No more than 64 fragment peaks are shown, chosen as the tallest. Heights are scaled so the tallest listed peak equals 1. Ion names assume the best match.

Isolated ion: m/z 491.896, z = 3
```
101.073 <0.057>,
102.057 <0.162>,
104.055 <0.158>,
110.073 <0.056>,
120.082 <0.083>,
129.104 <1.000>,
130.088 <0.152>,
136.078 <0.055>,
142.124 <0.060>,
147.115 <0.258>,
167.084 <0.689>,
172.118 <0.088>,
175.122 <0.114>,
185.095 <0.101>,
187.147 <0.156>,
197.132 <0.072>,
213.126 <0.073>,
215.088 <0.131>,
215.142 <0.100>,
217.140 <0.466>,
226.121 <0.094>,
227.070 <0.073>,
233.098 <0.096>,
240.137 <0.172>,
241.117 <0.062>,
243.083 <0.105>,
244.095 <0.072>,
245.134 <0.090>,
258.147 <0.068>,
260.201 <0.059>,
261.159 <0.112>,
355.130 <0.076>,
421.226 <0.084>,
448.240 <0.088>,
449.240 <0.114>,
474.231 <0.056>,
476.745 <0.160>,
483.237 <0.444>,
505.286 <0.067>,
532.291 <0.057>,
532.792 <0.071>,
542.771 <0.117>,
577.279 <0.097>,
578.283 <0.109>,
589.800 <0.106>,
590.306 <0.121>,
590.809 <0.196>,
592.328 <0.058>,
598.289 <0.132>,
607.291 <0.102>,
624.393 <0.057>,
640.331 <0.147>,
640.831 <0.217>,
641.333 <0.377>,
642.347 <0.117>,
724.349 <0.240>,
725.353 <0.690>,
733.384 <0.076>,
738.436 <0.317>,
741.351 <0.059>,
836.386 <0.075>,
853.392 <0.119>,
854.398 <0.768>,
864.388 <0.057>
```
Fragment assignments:
147.115	y(1) +K
261.159	y(2) +N
505.286	y(4) +ML
642.347	y(5) +H
421.226	y(7)^2 +AQ
542.771	y(9)^2 +DQ
607.291	y(10)^2 +E
129.104	y(1)-H2O
130.088	y(1)-NH3
476.745	y(8)-NH3^2
598.289	y(10)-H2O^2
243.083	b(2)-H2O
102.057	a(1)
233.098	a(2)
101.073	imm(Q)
104.055	imm(M)
110.073	imm(H)
Top hit: EMEDQAQHMLNK (confidence 90%)
Modifications: none
Chemical formula: C59H96N18O22S2
Calculated monoisotopic mass: 1472.6388 Da
Intensity explained: 28%
Cleavages seen: 7 of 11
Order not shown by the fragments: E1-M2, D4-Q5, A6-Q7, M9-L10

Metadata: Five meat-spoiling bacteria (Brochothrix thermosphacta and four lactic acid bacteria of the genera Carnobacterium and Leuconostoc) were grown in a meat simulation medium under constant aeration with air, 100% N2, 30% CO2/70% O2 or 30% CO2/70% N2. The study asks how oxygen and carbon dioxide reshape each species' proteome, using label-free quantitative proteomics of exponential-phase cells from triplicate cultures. The sample: material: bacterial cells; medium: meat simulation medium; time: exponential growth phase. The sample was digested using trypsin. Which instrument and fragmentation? Q Exactive HF-X and HCD.